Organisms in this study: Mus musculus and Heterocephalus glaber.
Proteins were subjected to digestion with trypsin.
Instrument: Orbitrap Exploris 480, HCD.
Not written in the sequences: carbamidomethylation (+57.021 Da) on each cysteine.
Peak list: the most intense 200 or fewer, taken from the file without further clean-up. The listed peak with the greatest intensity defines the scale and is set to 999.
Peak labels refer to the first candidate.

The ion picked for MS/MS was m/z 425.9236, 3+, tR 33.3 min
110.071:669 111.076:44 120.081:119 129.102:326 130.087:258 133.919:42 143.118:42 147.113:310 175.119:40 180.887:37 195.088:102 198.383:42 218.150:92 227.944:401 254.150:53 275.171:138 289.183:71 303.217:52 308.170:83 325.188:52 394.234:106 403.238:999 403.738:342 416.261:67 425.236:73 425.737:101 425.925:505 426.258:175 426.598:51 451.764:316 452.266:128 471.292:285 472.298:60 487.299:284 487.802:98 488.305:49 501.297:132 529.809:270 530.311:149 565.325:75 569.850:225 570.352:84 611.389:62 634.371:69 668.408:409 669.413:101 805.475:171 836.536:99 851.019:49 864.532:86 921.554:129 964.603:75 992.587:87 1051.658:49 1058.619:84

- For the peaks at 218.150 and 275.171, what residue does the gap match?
  Subtraction gives 57.021, which matches the residue mass of glycine (G) (57.021).

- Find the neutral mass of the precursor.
  In daltons, 1274.749, from (m/z − 1.00728) × 3.

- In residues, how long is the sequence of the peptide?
  It has 12 residues.

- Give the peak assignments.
    147.11 y1 +K
  218.15 y2 +A
  275.17 y3 +G
  471.29 y5 +PV
  569.85 y11++
  195.09 b2 +HG
  308.17 b3 +L
  289.18 b5++ +LR
  805.48 b7 +LD
  403.24 b7++
  451.76 b8++ +P
  501.30 b9++ +V
  1058.62 b10 +G
  529.81 b10++
  565.33 b11++ +A
  129.10 y1-H2O
  130.09 y1-NH3
  394.23 b7-H2O++
  425.93 prec+++
  254.15 internal PVG
  325.19 internal PVGA
  110.07 Imm-H
  111.08 Imm-H isotope
  403.74 b7++ isotope
  426.26 prec+++ isotope
  452.27 b8++ isotope
  472.30 y5 isotope
  530.31 b10++ isotope
  570.35 y11++ isotope

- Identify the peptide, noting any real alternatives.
    HGLLRLDPVGAK - 0.99

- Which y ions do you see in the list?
  y1, y2, y3, y5 and y11.

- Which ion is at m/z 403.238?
  At m/z 403.238: b7++, corresponding to the first 7 residues (HGLLRLD), charge 2+.